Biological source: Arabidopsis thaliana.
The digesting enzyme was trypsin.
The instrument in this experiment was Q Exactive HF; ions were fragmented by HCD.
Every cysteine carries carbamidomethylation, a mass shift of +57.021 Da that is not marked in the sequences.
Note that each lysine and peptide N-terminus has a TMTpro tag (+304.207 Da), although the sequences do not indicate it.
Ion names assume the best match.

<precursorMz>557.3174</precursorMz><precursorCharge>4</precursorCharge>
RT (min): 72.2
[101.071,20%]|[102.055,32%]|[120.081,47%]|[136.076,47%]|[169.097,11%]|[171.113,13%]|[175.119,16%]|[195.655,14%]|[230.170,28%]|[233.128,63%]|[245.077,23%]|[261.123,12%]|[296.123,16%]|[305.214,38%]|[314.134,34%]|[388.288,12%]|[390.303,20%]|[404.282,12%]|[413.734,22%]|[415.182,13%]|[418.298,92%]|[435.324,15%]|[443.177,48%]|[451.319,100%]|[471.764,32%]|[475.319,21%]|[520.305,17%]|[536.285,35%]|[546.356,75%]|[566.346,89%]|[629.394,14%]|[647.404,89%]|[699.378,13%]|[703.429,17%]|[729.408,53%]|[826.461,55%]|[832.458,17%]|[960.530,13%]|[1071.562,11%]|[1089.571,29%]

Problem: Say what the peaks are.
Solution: {"y1 +K": 451.32, "y2 +D": 566.35, "y3 +Y": 729.41, "y4 +P": 826.46, "y4(2+)": 413.73, "b1 +I": 418.30, "b2 +Q": 546.36, "b3 +T": 647.40, "b6 +PTD": 960.53, "b7 +E": 1089.57, "b3-H2O": 629.39, "b7-H2O": 1071.56, "a1": 390.30, "int(PY-CO)": 233.13, "int(DE)": 245.08, "int(PY)": 261.12, "int(PTD-H2O)": 296.12, "int(PTD)": 314.13, "int(TPTD)": 415.18, "int(PTDE)": 443.18, "immonium Q": 101.07, "immonium E": 102.06, "immonium Y": 136.08, "intact tag": 305.21}

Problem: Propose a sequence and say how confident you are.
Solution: IQTPTDEIVVPYDK
Certainty: confident, 99%
Competing matches: -

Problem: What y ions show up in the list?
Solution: y1, y2, y3 and y4.